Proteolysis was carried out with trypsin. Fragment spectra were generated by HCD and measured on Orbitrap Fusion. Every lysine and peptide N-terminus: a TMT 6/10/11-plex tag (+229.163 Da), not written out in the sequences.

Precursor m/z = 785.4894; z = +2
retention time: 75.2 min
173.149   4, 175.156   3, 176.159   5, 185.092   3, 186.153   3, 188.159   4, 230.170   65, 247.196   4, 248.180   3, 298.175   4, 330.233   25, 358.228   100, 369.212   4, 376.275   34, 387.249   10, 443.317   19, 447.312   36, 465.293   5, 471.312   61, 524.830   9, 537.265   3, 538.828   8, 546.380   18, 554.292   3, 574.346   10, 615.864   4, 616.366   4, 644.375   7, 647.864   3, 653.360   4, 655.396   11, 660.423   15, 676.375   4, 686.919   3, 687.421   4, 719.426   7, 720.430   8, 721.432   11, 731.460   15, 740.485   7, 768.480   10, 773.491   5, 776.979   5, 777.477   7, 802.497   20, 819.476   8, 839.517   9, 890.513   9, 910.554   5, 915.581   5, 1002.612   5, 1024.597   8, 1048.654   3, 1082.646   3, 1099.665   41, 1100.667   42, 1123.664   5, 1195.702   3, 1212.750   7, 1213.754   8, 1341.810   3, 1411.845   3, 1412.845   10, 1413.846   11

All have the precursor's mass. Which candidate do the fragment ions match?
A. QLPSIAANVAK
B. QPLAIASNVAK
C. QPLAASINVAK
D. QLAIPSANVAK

A, i.e. QLPSIAANVAK.

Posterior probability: 0.99
Identified fragments: int. PS = 185.092, intact tag = 230.170, int. LPS = 298.175, a1 = 330.233, b1 = 358.228, int. PSIA = 369.212, y1 = 376.275, a2 = 443.317, y2 = 447.312, b2 = 471.312, y3 = 546.380, int. PSIAAN = 554.292, b4 = 655.396, y4 = 660.423, y5 = 731.460, a5 = 740.485, b5 = 768.480, precursor-NH3^2+ = 776.979, precursor-NH3^2+ iso1 = 777.477, y6 = 802.497, b6 = 839.517, b7 = 910.554, y7 = 915.581, y8 = 1002.612, b8 = 1024.597, y9-NH3 = 1082.646, y9 = 1099.665, y9 iso1 = 1100.667, b9 = 1123.664, y10 = 1212.750, y10 iso1 = 1213.754